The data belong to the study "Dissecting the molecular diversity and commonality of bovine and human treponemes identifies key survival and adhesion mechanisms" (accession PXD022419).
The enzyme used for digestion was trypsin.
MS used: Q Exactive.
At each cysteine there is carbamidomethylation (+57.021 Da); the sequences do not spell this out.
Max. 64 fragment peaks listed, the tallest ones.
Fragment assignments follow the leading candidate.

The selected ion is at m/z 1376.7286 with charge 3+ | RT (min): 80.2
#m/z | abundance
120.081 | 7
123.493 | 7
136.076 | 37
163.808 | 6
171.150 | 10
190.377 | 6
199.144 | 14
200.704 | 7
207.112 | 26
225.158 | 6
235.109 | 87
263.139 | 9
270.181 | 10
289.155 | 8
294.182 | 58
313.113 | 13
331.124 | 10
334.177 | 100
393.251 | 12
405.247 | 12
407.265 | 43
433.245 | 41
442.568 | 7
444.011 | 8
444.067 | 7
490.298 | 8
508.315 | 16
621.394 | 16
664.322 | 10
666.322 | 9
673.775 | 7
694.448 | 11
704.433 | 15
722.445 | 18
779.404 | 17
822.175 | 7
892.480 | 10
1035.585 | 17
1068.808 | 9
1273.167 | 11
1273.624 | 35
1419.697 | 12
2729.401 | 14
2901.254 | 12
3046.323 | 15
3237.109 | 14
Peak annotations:
y5: 621.39
y9: 1035.59
y13: 1419.70
y24^2: 1273.17
b2: 235.11
b3: 334.18
b4: 433.25
a2: 207.11
a4: 405.25
int VV-28: 171.15
int VV: 199.14
int AVV: 270.18
int PPV: 294.18
int DNT-18: 313.11
int DNT: 331.12
int PPVI: 407.27
int PPVIT: 508.32
Imm-F: 120.08
Imm-Y: 136.08
Proposed sequence: YAVVVDNTPPVITLTPPTGQNALIFSPDGDGNKDTFLIK
Est. probability: 60%
Other possibilities: n/a